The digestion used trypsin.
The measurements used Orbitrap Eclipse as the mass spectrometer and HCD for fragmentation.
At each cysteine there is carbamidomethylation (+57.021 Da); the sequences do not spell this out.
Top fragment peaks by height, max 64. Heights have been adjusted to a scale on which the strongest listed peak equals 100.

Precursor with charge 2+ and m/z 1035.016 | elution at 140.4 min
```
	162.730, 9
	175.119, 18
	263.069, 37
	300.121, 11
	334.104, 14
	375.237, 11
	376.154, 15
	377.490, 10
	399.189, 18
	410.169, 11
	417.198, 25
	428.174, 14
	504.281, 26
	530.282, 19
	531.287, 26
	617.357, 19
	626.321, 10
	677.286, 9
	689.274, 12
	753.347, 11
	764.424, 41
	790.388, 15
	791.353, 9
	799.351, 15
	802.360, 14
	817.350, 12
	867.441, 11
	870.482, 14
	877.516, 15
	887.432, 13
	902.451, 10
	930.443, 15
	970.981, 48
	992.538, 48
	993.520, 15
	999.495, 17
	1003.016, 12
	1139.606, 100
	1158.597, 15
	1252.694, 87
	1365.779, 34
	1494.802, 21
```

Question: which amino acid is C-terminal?
Residue: arginine (R).

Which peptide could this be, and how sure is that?
AGPSDM[Oxidation]ELLFDIFLETVR - 0.99

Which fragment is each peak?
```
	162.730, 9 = ?
	175.119, 18 = y1
	263.069, 37 = DM[Oxidation] internal
	300.121, 11 = PSD internal
	334.104, 14 = ?
	375.237, 11 = y3
	376.154, 15 = ?
	377.490, 10 = ?
	399.189, 18 = ?
	410.169, 11 = b5-H2O
	417.198, 25 = ?
	428.174, 14 = b5
	504.281, 26 = y4
	530.282, 19 = ?
	531.287, 26 = ?
	617.357, 19 = y5
	626.321, 10 = ?
	677.286, 9 = ?
	689.274, 12 = PSDM[Oxidation]EL internal
	753.347, 11 = ?
	764.424, 41 = y6
	790.388, 15 = ?
	791.353, 9 = ?
	799.351, 15 = ?
	802.360, 14 = ?
	817.350, 12 = b8
	867.441, 11 = ?
	870.482, 14 = ?
	877.516, 15 = y7
	887.432, 13 = ?
	902.451, 10 = ?
	930.443, 15 = ?
	970.981, 48 = y16++
	992.538, 48 = y8
	993.520, 15 = ?
	999.495, 17 = y17++
	1003.016, 12 = prec-CH4SO++
	1139.606, 100 = y9
	1158.597, 15 = ?
	1252.694, 87 = y10
	1365.779, 34 = y11
	1494.802, 21 = y12
```

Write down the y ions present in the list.
y1, y3, y4, y5, y6, y7, y8, y9, y10, y11, y12, y16 and y17.

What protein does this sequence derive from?
Multifunctional protein CAD (Cad, A0A9J7GDP4), residues 341 to 358 (shared; other genes: 1).